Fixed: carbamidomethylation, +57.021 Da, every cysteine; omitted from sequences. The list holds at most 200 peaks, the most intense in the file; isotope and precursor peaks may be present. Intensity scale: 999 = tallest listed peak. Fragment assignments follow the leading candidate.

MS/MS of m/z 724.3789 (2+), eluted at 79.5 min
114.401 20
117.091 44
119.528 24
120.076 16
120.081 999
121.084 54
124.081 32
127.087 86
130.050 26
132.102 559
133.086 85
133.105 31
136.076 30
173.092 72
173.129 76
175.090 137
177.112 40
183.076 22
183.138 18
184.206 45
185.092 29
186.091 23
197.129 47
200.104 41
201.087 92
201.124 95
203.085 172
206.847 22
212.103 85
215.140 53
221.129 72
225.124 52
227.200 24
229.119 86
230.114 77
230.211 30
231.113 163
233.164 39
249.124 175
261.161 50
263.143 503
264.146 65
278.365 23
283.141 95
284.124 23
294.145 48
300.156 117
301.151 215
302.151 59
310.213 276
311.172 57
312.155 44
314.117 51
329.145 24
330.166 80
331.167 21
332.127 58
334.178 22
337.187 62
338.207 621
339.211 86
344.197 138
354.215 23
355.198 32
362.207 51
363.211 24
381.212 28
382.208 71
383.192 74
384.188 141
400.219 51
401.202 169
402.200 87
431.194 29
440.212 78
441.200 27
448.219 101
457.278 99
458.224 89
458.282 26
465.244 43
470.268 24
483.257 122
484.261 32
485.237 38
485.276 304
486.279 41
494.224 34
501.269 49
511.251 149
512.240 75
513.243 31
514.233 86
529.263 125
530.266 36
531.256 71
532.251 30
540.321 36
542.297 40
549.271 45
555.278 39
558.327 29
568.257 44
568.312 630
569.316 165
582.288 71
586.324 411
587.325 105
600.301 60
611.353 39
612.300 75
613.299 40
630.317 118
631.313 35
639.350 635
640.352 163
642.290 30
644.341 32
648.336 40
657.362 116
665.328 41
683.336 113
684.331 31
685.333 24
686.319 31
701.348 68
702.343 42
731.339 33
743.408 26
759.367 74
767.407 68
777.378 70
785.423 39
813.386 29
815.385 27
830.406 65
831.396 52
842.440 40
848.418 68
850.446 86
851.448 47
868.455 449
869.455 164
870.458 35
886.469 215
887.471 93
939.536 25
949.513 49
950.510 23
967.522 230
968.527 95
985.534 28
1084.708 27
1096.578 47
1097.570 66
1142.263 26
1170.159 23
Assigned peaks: {"132.102": "y1 +I", "263.143": "y2 +M", "334.178": "y3 +A", "225.124": "b2 +(-17.03)-QL", "338.207": "b3 +I", "485.276": "b4 +F", "586.324": "b5 +T", "657.362": "b6 +A", "785.423": "b7 +Q", "886.469": "b8 +T", "985.534": "b9 +V", "568.312": "b5-H2O", "639.350": "b6-H2O", "767.407": "b7-H2O", "868.455": "b8-H2O", "967.522": "b9-H2O", "1096.578": "b10-H2O", "197.129": "a2", "310.213": "a3", "457.278": "a4", "558.327": "a5", "173.092": "internal TA", "173.129": "internal TV-CO", "175.090": "internal AM-CO", "183.076": "internal EA-H2O", "200.104": "internal AQ", "201.087": "internal EA", "201.124": "internal TV", "203.085": "internal AM", "212.103": "internal QT-H2O", "221.129": "internal FT-CO", "229.119": "internal VE", "230.114": "internal QT", "231.113": "internal FT-H2O", "233.164": "internal IF-CO", "249.124": "internal FT", "261.161": "internal IF", "283.141": "internal TAQ-H2O", "300.156": "internal VEA", "301.151": "internal TAQ", "312.155": "internal TVE-H2O", "314.117": "internal EAM-H2O", "330.166": "internal TVE", "332.127": "internal EAM", "344.197": "internal IFT-H2O", "362.207": "internal IFT", "400.219": "internal AQTV", "401.202": "internal TVEA", "402.200": "internal TAQT", "431.194": "internal VEAM", "448.219": "internal FTAQ", "458.224": "internal QTVE", "120.081": "imm. F", "121.084": "imm. F+i", "133.105": "y1+i", "264.146": "y2+i", "302.151": "internal TAQ+i", "331.167": "internal TVE+i", "339.211": "b3+i", "363.211": "internal IFT+i", "458.282": "a4+i", "486.279": "b4+i", "569.316": "b5-H2O+i", "587.325": "b5+i", "640.352": "b6-H2O+i", "869.455": "b8-H2O+i", "870.458": "b8-H2O+2i", "887.471": "b8+i", "968.527": "b9-H2O+i"}
Leading candidate: (-17.03)-QLIFTAQTVEAMI
Est. probability: 99%
PTMs: cyclisation to pyroglutamate on the N-terminus
Elemental formula: C66H106N14O20S
Calculated mass: 1446.7429 Da
Error: +0.3 ppm
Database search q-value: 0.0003
Observed mass: 1446.743 Da

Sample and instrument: The digesting enzyme was trypsin. How were the spectra acquired? On Orbitrap Exploris 480, using HCD.